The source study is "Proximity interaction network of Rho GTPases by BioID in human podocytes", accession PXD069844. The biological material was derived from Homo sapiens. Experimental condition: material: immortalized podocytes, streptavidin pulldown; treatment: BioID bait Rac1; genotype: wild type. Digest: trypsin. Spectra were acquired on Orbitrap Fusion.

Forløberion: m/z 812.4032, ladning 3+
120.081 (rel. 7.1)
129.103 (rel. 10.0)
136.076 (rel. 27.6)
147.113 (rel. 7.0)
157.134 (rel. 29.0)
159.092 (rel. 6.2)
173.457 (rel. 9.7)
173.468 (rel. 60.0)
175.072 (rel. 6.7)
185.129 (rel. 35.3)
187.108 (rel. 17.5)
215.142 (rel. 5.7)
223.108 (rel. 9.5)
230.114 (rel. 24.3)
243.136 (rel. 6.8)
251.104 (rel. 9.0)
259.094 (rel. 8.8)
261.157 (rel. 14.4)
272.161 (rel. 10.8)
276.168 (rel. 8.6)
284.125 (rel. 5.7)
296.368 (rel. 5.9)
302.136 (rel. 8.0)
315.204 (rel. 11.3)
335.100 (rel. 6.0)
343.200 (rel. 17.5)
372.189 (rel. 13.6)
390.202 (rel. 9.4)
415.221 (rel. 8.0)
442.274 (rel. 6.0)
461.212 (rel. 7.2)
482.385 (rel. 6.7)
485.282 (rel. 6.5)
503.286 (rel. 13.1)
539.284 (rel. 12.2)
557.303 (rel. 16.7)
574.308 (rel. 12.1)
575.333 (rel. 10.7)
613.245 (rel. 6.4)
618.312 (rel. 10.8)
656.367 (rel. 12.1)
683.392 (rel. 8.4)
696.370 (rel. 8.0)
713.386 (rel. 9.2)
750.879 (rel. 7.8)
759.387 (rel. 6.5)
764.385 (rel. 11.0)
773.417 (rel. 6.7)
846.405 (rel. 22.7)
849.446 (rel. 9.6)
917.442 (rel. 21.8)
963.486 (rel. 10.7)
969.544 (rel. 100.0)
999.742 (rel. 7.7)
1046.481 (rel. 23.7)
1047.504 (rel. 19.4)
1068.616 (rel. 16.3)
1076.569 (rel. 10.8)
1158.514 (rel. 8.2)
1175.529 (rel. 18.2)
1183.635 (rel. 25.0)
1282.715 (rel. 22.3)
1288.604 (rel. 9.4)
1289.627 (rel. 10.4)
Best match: LASYLDK[Carboxymethyl]VQALEEANNDLENK
Assignment confidence: 70%
Other possibilities: n/a
Observed mass: 2434.188 Da
Peak annotations: [(147.113, "y1"), (261.157, "y2"), (390.202, "y3"), (503.286, "y4"), (618.312, "y5"), (846.405, "y7"), (917.442, "y8"), (1046.481, "y9"), (1175.529, "y10"), (1288.604, "y11"), (185.129, "b2"), (272.161, "b3"), (849.446, "b7"), (1076.569, "b9"), (574.308, "b10++"), (129.103, "y1-H2O"), (372.189, "y3-H2O"), (485.282, "y4-H2O"), (243.136, "y4-H2O++"), (1158.514, "y10-NH3"), (750.879, "b13-H2O++"), (157.134, "a2"), (415.221, "LDK[Carboxymethyl] internal"), (136.076, "imm(Y)")]